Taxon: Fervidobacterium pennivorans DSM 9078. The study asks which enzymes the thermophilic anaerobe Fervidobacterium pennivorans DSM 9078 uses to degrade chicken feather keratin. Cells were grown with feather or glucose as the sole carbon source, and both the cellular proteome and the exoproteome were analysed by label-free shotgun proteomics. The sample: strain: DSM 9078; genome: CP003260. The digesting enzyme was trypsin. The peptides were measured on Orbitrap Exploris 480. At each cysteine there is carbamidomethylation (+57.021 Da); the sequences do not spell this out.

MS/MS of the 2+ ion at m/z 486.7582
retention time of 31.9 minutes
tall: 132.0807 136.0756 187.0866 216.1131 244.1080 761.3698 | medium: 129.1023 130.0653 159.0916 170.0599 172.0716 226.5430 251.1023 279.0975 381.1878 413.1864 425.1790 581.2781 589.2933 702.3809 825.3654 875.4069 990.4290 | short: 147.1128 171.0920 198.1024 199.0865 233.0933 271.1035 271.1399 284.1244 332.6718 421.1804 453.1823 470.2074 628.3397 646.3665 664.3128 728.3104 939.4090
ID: GNVIGEVER
Assignment confidence: tentative
Measured neutral mass: 971.502 Da
Peak labels:
- 172.0716: b(2)
- 271.1399: b(3)
- 589.2933: y(5)
- 702.3809: y(6)